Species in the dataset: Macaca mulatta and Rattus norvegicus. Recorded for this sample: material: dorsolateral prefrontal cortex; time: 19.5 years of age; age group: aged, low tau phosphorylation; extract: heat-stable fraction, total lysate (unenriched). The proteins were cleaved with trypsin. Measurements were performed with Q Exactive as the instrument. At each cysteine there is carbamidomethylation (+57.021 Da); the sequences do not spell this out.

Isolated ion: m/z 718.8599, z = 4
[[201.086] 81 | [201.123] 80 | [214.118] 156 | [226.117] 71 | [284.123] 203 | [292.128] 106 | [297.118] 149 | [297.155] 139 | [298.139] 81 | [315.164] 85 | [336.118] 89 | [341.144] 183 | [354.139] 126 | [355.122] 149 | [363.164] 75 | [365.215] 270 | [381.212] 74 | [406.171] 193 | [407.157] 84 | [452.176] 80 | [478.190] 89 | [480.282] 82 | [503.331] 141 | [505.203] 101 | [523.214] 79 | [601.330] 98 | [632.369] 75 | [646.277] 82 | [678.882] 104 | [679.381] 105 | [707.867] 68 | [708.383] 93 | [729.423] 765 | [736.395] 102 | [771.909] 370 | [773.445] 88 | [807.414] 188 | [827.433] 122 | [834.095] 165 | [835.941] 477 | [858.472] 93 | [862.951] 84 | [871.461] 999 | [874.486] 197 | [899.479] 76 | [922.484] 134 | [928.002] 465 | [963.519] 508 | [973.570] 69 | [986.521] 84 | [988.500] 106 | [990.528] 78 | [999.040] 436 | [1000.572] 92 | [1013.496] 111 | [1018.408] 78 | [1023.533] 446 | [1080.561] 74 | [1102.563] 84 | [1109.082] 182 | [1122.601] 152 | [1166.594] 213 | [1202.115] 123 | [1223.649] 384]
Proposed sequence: EANGPADGYAAIAQADRLTQEPESIRK via the M+1 peak (tentative); else EAN(+0.98)GPADGYAAIAQADRLTQEPESIRK (doubtful)
Deamidation and a 13C precursor both add about 1 Da.
Neutral mass: 2871.410 Da (M+1 peak)
Peak identities for the first candidate:
| m/z | ion |
|---|---|
| 201.086 | b2 |
| 201.123 | SI internal |
| 226.117 | GPA internal |
| 284.123 | PAD internal |
| 292.128 | GYA internal |
| 297.118 | b3-H2O |
| 336.118 | DGY internal |
| 341.144 | GPAD internal |
| 354.139 | b4-H2O |
| 355.122 | b4-NH3 |
| 363.164 | GYAA internal |
| 365.215 | y6^2+ |
| 407.157 | ADGY internal |
| 452.176 | b5-NH3 |
| 503.331 | y4 |
| 523.214 | b6-NH3 |
| 632.369 | y5 |
| 678.882 | y11^2+ |
| 679.381 | y11^2+ M+1 |
| 729.423 | y6 |
| 736.395 | y12^2+ |
| 771.909 | y13^2+ |
| 827.433 | y14-NH3^2+ |
| 834.095 | y23^3+ |
| 835.941 | y14^2+ |
| 858.472 | y7 |
| 862.951 | y15-NH3^2+ |
| 871.461 | y15^2+ |
| 928.002 | y16^2+ |
| 963.519 | y17^2+ |
| 986.521 | y8 |
| 990.528 | y18-NH3^2+ |
| 999.040 | y18^2+ |
| 1080.561 | y19^2+ |
| 1109.082 | y20^2+ |
| 1166.594 | y21^2+ |
| 1202.115 | y22^2+ |